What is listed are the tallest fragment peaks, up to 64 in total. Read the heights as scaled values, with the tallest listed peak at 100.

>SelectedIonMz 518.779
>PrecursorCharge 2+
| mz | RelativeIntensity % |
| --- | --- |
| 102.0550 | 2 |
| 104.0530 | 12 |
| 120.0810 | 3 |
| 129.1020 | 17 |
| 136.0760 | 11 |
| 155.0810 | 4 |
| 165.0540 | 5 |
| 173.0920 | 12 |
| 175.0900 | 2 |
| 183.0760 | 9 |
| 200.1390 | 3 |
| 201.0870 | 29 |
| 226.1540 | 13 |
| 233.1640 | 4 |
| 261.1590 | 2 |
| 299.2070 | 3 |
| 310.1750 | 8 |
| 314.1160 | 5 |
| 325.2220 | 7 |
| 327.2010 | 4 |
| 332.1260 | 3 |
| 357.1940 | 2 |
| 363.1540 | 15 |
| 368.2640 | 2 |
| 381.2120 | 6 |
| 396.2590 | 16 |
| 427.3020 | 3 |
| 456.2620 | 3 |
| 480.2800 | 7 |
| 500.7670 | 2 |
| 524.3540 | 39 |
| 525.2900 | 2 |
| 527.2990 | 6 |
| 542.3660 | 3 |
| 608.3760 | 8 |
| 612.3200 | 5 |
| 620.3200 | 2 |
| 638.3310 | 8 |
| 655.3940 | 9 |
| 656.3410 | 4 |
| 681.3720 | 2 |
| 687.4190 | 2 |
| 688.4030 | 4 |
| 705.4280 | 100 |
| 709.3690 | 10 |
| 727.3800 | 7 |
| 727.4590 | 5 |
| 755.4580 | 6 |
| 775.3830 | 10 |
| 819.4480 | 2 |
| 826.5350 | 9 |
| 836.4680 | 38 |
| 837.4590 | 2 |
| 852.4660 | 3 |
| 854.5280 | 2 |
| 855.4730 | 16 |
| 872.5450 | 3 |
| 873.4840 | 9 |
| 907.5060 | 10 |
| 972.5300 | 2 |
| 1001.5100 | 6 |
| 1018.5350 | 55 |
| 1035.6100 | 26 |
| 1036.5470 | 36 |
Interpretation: EAMPKVAKY (99%)
Molecular formula: C47H77N11O13S | Bonds covered: 8 of 8 | Source protein: Heme-binding protein 1 (HEBP1, Q9NRV9) | Location: 57-65 | Precursor neutral mass: 1035.543 Da
Fragment annotation: 310.1750 [y2] | 381.2120 [y3] | 480.2800 [y4] | 608.3760 [y5] | 705.4280 [y6] | 836.4680 [y7] | 907.5060 [y8] | 201.0870 [b2] | 332.1260 [b3] | 656.3410 [b6] | 727.3800 [b7] | 855.4730 [b8] | 688.4030 [y6-NH3] | 819.4480 [y7-NH3] | 183.0760 [b2-H2O] | 314.1160 [b3-H2O] | 638.3310 [b6-H2O] | 709.3690 [b7-H2O] | 837.4590 [b8-H2O] | 102.0550 [a1] | 173.0920 [a2] | 1036.5470 [parent] | 200.1390 [int(AK)] | 226.1540 [int(PK)] | 299.2070 [int(KVA)] | 325.2220 [int(PKV)] | 357.1940 [int(MPK)] | 396.2590 [int(PKVA)] | 427.3020 [int(KVAK)] | 456.2620 [int(MPKV)] | 524.3540 [int(PKVAK)] | 104.0530 [M immonium] | 136.0760 [Y immonium]

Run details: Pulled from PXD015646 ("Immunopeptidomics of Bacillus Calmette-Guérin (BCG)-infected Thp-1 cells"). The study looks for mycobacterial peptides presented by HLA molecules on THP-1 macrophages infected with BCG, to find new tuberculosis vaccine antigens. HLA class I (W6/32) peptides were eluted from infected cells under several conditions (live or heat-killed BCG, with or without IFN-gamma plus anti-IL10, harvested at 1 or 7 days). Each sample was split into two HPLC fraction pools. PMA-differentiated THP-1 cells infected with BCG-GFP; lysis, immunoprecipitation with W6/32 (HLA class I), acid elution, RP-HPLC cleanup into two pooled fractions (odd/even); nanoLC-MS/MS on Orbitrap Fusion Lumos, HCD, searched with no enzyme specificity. Experimental condition: organism: Homo sapiens infected with Mycobacterium bovis BCG; strain: THP-1; material: macrophage-like cells (PMA-differentiated); treatment: infection with BCG-GFP; extract: HLA class I-bound peptides (W6/32 immunoprecipitation); fraction: pooled even HPLC fractions. Undigested sample; no protease applied. Recorded on Orbitrap Fusion Lumos.